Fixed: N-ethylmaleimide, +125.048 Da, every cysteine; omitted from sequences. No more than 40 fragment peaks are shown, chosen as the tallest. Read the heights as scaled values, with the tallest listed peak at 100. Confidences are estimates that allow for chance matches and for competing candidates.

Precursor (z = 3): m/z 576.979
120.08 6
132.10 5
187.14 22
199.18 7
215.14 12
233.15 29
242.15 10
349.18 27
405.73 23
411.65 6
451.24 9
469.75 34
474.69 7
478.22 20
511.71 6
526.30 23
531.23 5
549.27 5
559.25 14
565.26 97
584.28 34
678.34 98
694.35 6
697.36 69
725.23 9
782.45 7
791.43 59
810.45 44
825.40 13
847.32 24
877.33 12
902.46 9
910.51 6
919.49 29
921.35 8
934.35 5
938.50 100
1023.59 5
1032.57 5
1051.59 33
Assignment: RPSNELLQIISESSR (99%)
PTMs: none | Elemental formula: C72H125N23O26 | Calculated mass: 1727.9166 Da | Observed mass: 1727.915 Da
Peak assignments: b8 938.50; y6 678.34; y5 565.26; b6 697.36; y7 791.43; b7 810.45; b5 584.28; b8^2+ 469.75; b9 1051.59; y8 919.49; y3 349.18; b7^2+ 405.73; b9^2+ 526.30; y4 478.22; LQ internal 242.15; y8-17 902.46; y8-18^2+ 451.24; a7 782.45; a8 910.51; y9 1032.57; a9 1023.59

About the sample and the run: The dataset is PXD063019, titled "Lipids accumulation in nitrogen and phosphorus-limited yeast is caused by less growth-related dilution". The study covers Yarrowia lipolytica and Rhodotorula toruloides. Sample conditions: strain: IFO0880; material: cells; method: label-free data-dependent acquisition, Orbitrap Fusion Lumos. Cleavage enzyme: trypsin. Fragmentation used: HCD.